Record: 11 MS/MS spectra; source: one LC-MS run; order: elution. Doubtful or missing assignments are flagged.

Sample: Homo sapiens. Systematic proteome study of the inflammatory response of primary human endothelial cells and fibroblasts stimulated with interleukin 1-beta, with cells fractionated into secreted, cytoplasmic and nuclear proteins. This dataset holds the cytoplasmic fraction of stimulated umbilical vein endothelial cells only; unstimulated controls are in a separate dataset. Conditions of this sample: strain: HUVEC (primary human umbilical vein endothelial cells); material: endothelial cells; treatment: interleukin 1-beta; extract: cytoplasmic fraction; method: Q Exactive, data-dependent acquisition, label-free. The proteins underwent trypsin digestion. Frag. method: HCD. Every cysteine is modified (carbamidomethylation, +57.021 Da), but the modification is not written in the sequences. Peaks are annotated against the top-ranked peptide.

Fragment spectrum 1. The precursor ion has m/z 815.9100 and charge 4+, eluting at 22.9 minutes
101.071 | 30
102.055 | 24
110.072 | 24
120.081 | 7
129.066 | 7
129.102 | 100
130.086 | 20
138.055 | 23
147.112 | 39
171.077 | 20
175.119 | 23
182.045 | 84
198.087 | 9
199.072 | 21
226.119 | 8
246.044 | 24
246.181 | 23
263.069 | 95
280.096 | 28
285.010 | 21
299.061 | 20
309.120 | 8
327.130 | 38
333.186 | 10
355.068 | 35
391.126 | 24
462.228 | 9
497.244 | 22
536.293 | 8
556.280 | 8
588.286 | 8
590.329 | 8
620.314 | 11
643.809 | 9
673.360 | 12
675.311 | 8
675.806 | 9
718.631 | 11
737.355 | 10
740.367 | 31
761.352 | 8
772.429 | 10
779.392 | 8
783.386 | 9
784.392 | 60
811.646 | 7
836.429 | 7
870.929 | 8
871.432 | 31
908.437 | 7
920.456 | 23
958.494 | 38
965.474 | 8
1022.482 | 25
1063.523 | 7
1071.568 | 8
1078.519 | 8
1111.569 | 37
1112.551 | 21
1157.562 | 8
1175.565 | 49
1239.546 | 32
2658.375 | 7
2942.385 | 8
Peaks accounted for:
175.119,y1
333.186,y3
462.228,y4
590.329,y5
737.355,y6
836.429,y7
965.474,y8
1022.482,y9
497.244,b4
740.367,b6
1111.569,b10
556.280,b10^2+
620.314,b11^2+
870.929,b16^2+
920.456,b17^2+
1063.523,b20^2+
673.360,y6-CH4SO
772.429,y7-CH4SO
958.494,y9-CH4SO
811.646,precursor-NH3^4+
101.071,Imm-Q
102.055,Imm-E
Putative peptide: RPQDKDAKGDKDGSLEVTGQLGEVM(ox)KESAR
Estimated confidence: 0.99
Modifications: oxidation on M25
Chemical formula: C133H226N42O51S
Precursor neutral mass: 3259.611 Da

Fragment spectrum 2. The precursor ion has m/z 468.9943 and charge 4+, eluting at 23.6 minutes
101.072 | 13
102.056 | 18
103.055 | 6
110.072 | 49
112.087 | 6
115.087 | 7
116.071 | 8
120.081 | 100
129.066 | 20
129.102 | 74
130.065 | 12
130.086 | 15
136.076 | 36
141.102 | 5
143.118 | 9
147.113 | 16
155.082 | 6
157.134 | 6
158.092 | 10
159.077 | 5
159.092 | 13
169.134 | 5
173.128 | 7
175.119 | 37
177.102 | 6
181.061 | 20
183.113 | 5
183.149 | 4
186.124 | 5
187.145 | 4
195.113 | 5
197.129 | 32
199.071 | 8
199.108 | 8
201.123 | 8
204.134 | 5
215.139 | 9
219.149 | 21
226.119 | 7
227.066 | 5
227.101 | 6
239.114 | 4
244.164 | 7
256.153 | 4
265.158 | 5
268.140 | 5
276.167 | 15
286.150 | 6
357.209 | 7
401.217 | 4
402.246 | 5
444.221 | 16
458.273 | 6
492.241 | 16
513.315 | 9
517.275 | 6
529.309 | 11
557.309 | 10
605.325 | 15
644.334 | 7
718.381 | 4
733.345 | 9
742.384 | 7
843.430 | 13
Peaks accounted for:
175.119,y1
276.167,y2
492.241,y4
605.325,y5
742.384,y6
843.430,y7
158.092,y1-NH3
219.149,a2
101.072,Imm-Q
102.056,Imm-E
110.072,Imm-H
112.087,Imm-R-NH3
120.081,Imm-F
Putative peptide: FVQDAQNKVTHLSETR
Estimated confidence: 0.90
Modifications: none
Chemical formula: C80H129N25O27
Precursor neutral mass: 1871.948 Da

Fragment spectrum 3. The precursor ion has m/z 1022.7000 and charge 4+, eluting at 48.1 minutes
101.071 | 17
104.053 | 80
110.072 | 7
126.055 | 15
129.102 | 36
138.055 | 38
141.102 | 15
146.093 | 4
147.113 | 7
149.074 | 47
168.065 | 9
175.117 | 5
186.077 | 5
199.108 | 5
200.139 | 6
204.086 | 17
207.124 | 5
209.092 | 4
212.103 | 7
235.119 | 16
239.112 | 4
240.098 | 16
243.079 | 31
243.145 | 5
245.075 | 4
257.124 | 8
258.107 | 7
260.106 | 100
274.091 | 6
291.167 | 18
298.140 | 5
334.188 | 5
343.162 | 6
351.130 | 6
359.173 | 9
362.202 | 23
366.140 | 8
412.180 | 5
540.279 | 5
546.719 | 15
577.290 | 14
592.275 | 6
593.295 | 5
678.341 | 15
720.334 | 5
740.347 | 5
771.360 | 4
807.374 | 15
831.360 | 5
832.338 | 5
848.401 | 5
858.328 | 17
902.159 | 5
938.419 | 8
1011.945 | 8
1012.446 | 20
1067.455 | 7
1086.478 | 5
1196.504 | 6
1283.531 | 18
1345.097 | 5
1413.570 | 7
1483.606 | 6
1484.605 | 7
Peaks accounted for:
147.113,y1
291.167,y3
362.202,y4
577.290,y6
678.341,y7
807.374,y8
938.419,y9
1067.455,y10
1196.504,y11
1283.531,y12
1483.606,y14
1011.945,y19^2+
260.106,b2
359.173,b3
129.102,y1-H2O
243.079,b2-NH3
199.108,TP internal
200.139,KA internal
207.124,PH-CO internal
235.119,PH internal
240.098,QE-H2O internal
243.145,NK internal
257.124,QQ internal
258.107,QE internal
298.140,PAE internal
334.188,PHV internal
343.162,QVD internal
412.180,PAEN internal
101.071,Imm-Q
104.053,Imm-M
110.072,Imm-H
1012.446,y19^2+ M+1
1484.605,y14 M+1
Putative peptide: MQVDQEEPHVEEQQQQTPAENKAESEEMETSQAGSK selected as M+1
Estimated confidence: 0.75
Precursor neutral mass: 4086.771 Da (M+1 peak)

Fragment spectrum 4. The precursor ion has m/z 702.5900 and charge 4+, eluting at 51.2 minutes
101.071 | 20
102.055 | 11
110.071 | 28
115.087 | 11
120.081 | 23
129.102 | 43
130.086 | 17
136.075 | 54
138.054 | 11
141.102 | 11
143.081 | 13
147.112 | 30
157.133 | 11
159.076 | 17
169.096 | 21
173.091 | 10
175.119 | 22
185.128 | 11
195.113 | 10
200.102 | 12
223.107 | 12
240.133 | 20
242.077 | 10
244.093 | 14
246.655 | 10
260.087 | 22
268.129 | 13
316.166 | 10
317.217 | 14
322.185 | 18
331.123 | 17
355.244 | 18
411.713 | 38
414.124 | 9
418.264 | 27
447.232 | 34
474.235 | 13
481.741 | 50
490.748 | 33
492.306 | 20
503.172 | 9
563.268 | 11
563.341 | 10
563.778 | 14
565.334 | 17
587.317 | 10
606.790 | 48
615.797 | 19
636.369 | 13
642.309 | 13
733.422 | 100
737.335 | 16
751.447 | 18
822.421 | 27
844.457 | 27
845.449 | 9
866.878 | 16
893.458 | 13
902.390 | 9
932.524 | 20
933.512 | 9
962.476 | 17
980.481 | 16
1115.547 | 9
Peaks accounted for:
147.112,y1
317.217,y3
418.264,y4
565.334,y5
636.369,y6
733.422,y7
932.524,y9
355.244,b3
492.306,b4
246.655,b4^2+
563.341,b5
822.421,b8
411.713,b8^2+
893.458,b9
447.232,b9^2+
980.481,b10
490.748,b10^2+
615.797,b12^2+
737.335,b15^2+
866.878,b18^2+
902.390,b19^2+
129.102,y1-H2O
130.086,y1-NH3
844.457,y8-NH3
120.081,b2-NH3^2+
962.476,b10-H2O
481.741,b10-H2O^2+
563.268,b11-H2O^2+
606.790,b12-H2O^2+
642.309,b13-H2O^2+
115.087,AA-CO internal
141.102,PA-CO internal
143.081,AA internal
159.076,AS internal
169.096,PA internal
200.102,AQ internal
242.077,SGD-H2O internal
244.093,GDA internal
260.087,SGD internal
316.166,PAF internal
331.123,ASGD internal
474.235,PAFTG internal
587.317,PAFTGI internal
101.071,Imm-Q
110.071,Imm-H
136.075,Imm-Y
Putative peptide: RVVHASGDASYSAGDSGDAAAQPAFTGIK selected as M+1
Estimated confidence: 0.90
Modifications: none
Chemical formula: C119H184N36O43
Precursor neutral mass: 2806.331 Da (M+1 peak)

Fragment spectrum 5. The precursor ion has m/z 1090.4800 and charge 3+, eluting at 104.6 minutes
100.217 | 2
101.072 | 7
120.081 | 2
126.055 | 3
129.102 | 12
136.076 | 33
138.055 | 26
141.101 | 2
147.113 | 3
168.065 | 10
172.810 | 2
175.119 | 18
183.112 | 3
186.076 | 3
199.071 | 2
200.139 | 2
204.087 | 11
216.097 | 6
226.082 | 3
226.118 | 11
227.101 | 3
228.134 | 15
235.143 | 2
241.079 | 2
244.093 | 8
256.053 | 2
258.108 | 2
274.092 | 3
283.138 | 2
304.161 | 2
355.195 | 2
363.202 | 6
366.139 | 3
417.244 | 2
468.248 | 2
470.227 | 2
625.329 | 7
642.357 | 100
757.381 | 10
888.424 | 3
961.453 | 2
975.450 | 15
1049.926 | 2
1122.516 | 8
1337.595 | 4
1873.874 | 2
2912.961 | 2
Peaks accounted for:
175.119,y1
304.161,y2
417.244,y3
642.357,y5
757.381,y6
888.424,y7
975.450,y8
1122.516,y9
228.134,b3
625.329,y5-NH3
101.072,a2
200.139,a3
216.097,NT internal
226.118,PQ internal
227.101,PE internal
244.093,DQ internal
258.108,QE internal
355.195,PEK internal
470.227,PEKD internal
120.081,Imm-F
136.076,Imm-Y
Putative peptide: AGVYPEKDQAEN(deam)EDGAQENTFSMDPQLER
Estimated confidence: 0.35
Runners-up: AGVYPEKDQAENEDGAQ(deam)ENTFSMDPQLER (confidence 0.20); AGVYPEKDQ(deam)AENEDGAQENTFSMDPQLER (confidence 0.20); AGVYPEKDQAENEDGAQENTFSMDPQLER selected as M+1 (confidence 0.10)
Precursor neutral mass: 3268.418 Da

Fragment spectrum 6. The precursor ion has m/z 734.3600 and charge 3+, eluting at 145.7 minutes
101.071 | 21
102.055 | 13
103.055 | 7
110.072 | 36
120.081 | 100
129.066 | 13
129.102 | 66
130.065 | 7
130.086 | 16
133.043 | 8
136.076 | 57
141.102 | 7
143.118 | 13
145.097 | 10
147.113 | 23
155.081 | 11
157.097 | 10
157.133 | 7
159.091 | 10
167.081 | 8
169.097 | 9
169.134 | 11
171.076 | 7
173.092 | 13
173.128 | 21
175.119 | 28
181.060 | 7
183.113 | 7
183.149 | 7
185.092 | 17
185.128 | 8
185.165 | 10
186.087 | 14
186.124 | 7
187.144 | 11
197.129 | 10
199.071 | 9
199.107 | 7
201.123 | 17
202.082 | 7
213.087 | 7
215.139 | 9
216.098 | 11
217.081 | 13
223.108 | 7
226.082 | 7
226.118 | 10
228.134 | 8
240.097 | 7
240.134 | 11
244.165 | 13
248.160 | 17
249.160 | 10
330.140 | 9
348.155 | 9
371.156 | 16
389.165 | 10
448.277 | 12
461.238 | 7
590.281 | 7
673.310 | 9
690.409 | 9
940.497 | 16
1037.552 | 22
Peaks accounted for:
147.113,y1
248.160,y2
448.277,y4
690.409,y6
940.497,y8
1037.552,y9
173.092,b2
389.165,b4
129.102,y1-H2O
130.086,y1-NH3
155.081,b2-H2O
371.156,b4-H2O
145.097,a2
348.155,PSY internal
461.238,PSYL internal
590.281,PSYLE internal
101.071,Imm-Q
102.055,Imm-E
120.081,Imm-F
136.076,Imm-Y
Putative peptide: ATDTIN(deam)SQGQFPSYLETVTK
Estimated confidence: 0.40
Runners-up: ATDTINSQGQ(deam)FPSYLETVTK (confidence 0.25); ATDTINSQ(deam)GQFPSYLETVTK (confidence 0.20)
The fragments leave the site open.
Precursor neutral mass: 2200.058 Da

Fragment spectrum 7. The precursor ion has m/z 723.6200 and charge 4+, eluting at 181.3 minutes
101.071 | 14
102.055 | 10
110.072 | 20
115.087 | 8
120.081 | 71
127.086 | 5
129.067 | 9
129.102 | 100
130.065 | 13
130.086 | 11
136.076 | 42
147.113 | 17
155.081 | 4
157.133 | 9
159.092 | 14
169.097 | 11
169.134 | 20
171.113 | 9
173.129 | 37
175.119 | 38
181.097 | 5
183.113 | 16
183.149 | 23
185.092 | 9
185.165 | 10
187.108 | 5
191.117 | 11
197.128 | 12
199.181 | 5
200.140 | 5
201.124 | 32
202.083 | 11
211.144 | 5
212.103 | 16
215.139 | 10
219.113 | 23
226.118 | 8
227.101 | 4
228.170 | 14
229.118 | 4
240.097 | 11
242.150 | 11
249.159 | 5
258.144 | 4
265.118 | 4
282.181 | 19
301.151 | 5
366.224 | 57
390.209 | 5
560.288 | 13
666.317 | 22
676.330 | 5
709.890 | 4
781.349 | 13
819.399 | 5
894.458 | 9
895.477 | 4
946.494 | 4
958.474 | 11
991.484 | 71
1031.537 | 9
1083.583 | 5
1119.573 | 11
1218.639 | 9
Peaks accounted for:
175.119,y1
390.209,y3
666.317,y5
781.349,y6
991.484,y8
1119.573,y9
560.288,y9^2+
1218.639,y10
709.890,y12^2+
219.113,b2
676.330,b6
191.117,a2
101.071,Imm-Q
102.055,Imm-E
120.081,Imm-F
Putative peptide: FAIQTDPNSNDGLVTVVKPIDFETNR selected as M+1
Estimated confidence: 0.80
Precursor neutral mass: 2890.451 Da (M+1 peak)

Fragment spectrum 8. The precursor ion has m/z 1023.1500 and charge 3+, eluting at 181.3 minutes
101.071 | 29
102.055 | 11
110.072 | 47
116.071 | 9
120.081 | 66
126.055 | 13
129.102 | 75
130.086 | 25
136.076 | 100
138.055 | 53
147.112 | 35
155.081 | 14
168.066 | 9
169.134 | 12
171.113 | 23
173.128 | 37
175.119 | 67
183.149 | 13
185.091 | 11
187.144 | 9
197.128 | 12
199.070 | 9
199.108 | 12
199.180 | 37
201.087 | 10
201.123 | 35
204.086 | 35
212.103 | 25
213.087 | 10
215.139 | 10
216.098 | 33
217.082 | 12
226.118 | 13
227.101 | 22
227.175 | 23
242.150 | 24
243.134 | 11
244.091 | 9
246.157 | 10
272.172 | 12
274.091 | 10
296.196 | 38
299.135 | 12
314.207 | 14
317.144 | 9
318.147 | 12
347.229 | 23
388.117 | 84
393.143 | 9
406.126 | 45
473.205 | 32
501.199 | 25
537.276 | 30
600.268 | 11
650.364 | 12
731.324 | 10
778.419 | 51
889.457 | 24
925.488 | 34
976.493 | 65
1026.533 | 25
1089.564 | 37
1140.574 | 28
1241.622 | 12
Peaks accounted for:
175.119,y1
246.157,y2
537.276,y4
650.364,y5
778.419,y7
925.488,y8
1026.533,y9
1140.574,y10
1241.622,y11
406.126,b3
388.117,b3-H2O
501.199,b4-H2O
600.268,b5-H2O
102.055,a1
242.150,GAI internal
299.135,TSQ-H2O internal
317.144,TSQ internal
101.071,Imm-Q
120.081,Imm-F
136.076,Imm-Y
Putative peptide: EEM(ox)IVATSQTSQYGGDLTNTFGAIQYAR
Estimated confidence: 0.90
Modifications: oxidation on M3
Chemical formula: C131H203N35O48S
Precursor neutral mass: 3066.428 Da

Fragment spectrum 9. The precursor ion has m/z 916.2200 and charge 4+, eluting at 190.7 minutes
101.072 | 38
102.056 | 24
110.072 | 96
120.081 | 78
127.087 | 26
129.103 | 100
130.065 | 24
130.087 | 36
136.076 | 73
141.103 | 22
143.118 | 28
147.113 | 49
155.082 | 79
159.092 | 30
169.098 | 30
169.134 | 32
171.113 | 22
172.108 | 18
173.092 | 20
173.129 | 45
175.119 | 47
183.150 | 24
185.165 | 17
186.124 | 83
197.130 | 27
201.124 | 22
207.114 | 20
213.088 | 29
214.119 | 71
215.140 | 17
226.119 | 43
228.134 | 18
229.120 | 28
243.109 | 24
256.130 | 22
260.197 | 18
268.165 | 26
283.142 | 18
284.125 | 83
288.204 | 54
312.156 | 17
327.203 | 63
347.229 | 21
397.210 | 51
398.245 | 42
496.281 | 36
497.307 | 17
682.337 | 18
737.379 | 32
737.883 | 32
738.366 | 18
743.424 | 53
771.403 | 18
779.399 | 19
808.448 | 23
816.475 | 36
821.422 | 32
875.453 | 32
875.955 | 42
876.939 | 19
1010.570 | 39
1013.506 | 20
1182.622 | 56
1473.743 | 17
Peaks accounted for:
147.113,y1
260.197,y2
347.229,y3
771.403,y6
1182.622,y10
1473.743,y13
737.379,y13^2+
821.422,y15^2+
1013.506,y19^2+
214.119,b2
327.203,b3
398.245,b4
497.307,b5
129.103,y1-H2O
130.087,y1-NH3
876.939,y16-NH3^2+
808.448,b8-H2O
186.124,a2
226.119,APG internal
284.125,PGE internal
397.210,PGEL internal
496.281,PGELV internal
101.072,Imm-Q
102.056,Imm-E
110.072,Imm-H
120.081,Imm-F
136.076,Imm-Y
737.883,y13^2+ M+1
Putative peptide: NVLAVETVPGELVGEQAANQPAPGHPNSINFYSLK selected as M+1
Estimated confidence: 0.55
Runners-up: NVLAVETVPGELVGEQ(deam)AANQPAPGHPNSINFYSLK (confidence 0.25); NVLAVETVPGELVGEQAAN(deam)QPAPGHPNSINFYSLK (confidence 0.05)
Precursor neutral mass: 3660.851 Da (M+1 peak)

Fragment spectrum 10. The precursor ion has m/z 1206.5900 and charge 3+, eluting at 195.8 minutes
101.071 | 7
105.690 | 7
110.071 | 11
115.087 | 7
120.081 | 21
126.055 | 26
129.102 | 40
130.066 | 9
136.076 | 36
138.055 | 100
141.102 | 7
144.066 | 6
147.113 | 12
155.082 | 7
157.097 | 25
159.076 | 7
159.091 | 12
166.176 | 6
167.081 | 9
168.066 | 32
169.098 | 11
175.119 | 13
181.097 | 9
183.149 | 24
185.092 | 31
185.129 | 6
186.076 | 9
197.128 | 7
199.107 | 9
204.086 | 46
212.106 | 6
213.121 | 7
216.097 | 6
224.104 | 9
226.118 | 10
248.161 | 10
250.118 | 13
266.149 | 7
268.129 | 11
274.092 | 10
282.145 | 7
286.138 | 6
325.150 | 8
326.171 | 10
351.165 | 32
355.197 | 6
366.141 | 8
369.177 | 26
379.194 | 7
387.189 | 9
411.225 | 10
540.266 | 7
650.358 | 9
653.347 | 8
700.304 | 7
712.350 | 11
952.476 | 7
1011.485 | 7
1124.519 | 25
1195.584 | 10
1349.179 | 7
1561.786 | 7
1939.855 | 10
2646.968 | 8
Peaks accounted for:
147.113,y1
248.161,y2
411.225,y3
540.266,y4
653.347,y5
1195.584,y10
185.092,b2
286.138,b3
387.189,b4
712.350,b7
129.102,y1-H2O
167.081,b2-H2O
268.129,b3-H2O
369.177,b4-H2O
157.097,a2
326.171,PID internal
355.197,PEK internal
101.071,Imm-Q
136.076,Imm-Y
159.091,Imm-W
Putative peptide: SPTTPIDPEKQWNLASPSEETLNEGEILEYTK selected as M+1
Estimated confidence: 0.85
Modifications: none
Chemical formula: C159H246N38O58
Precursor neutral mass: 3616.748 Da (M+1 peak)

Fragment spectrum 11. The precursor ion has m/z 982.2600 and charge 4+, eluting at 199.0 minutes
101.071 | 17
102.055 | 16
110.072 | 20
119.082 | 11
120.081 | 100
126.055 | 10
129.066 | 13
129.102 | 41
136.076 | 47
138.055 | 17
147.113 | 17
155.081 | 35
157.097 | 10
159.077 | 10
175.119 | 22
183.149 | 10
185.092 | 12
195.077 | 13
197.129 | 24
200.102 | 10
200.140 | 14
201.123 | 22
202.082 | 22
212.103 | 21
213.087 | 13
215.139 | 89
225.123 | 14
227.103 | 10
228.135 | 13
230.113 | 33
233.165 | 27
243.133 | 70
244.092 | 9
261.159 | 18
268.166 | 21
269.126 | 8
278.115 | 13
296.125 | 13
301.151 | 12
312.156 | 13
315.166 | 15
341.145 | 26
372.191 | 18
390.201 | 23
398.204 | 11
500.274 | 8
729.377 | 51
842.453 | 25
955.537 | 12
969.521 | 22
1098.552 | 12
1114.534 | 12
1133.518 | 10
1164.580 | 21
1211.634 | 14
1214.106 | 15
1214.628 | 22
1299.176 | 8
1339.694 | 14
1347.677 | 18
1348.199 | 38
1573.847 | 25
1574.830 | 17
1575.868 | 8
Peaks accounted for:
175.119,y1
969.521,y8
1098.552,y9
1211.634,y10
1573.847,y13
1164.580,y19^2+
1214.106,y20^2+
1299.176,y22^2+
1347.677,y23^2+
243.133,b2
390.201,b3
225.123,b2-H2O
372.191,b3-H2O
102.055,a1
215.139,a2
268.166,PGI internal
269.126,NPG internal
301.151,TQA internal
315.166,ISN internal
500.274,HPHK internal
101.071,Imm-Q
110.072,Imm-H
120.081,Imm-F
Putative peptide: EIFISNITQANPGIVTCLENHPHKLETGQFLTFR selected as M+1
Estimated confidence: 0.85
Modifications: only the fixed ones
Chemical formula: C176H274N48O52S
Precursor neutral mass: 3925.011 Da (M+1 peak)